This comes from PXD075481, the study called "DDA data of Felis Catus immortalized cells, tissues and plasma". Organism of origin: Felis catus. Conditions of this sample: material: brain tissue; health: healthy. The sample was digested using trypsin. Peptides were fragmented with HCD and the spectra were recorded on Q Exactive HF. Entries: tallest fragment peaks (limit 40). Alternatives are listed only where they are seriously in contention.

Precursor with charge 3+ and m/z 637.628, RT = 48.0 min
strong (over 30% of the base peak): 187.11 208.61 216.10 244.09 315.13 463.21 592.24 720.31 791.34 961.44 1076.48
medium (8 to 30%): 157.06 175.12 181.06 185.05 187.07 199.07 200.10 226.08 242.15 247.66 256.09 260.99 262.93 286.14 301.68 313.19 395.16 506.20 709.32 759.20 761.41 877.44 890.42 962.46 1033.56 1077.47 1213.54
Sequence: NEAIQAAHDAVAQEGQCR
Confidence: confident, 99%
PTMs: none
Calculated monoisotopic mass: 1909.8701 Da
Backbone bonds with an ion: 11 of 17
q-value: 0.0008
Protein's organism: Felis catus
Stretches of unproven order: N1-E2, I4-A7, G15-C17
Peak annotations: 175.12 [y1] | 187.07 [internal DA] | 200.10 [internal QA] | 216.10 [a2] | 226.08 [b2-18] | 242.15 [internal IQ] | 244.09 [b2] | 286.14 [internal DAV] | 313.19 [internal AIQ] | 315.13 [b3] | 395.16 [internal AAHD] | 463.21 [y4] | 592.24 [y5] | 720.31 [y6] | 791.34 [y7] | 890.42 [y8] | 961.44 [y9] | 1076.48 [y10] | 1213.54 [y11]